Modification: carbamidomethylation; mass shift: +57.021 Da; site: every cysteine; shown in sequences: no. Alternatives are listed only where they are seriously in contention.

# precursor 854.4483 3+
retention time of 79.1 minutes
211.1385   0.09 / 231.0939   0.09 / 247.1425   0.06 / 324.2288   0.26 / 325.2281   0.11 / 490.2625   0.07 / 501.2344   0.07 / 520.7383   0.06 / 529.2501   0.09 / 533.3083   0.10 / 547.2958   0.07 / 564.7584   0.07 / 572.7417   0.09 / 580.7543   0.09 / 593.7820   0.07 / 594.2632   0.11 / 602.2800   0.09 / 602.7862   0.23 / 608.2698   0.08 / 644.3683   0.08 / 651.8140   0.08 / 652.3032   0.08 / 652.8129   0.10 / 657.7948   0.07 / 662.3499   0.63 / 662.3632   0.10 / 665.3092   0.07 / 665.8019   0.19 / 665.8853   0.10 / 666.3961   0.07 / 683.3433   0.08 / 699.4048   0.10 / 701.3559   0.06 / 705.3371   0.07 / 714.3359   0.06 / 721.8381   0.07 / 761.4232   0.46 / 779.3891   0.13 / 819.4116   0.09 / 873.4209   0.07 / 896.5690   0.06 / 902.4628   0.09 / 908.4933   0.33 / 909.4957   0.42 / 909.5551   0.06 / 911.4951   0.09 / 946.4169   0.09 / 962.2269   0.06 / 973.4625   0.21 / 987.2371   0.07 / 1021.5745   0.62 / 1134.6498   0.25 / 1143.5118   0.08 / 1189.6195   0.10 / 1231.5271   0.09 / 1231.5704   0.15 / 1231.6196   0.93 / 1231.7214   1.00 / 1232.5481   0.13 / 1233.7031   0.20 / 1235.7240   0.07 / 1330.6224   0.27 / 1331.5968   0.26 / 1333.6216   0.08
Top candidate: ANSLDENKTEEVPILFVEGVMVK (confidence 0.85); alternatively SNLISENNTEEVPILFVEGVMVK (confidence 0.10)
The evidence is split between these peptides.
Mods: none
Calculated mass: 2560.3095 Da
Intensity explained: 51%
Protein match: Phenylalanyl-tRNA synthetase subunit alpha (SAMN05444388_10943, A0A1M5RYJ4)
Location: 128-150
Protein's organism: Flavobacterium johnsoniae
Identified fragments, taking the likeliest candidate: 247.14 -> int(FV); 324.23 -> int(PIL); 501.23 -> b5; 533.31 -> y5; 662.35 -> y6; 665.80 -> b12^2; 665.89 -> y12^2; 699.40 -> int(PILFVE); 705.34 -> b13-H2O^2; 714.34 -> b13^2; 761.42 -> y7; 908.49 -> y8; 909.50 -> y16^2; 973.46 -> b9; 1021.57 -> y9; 1134.65 -> y10; 1231.53 -> b11; 1231.72 -> y11; 1330.62 -> b12

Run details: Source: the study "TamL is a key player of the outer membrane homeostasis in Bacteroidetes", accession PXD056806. Taxonomy: Flavobacterium johnsoniae. The sample: medium: CYE medium. Cleaved with trypsin. Recorded on timsTOF Pro.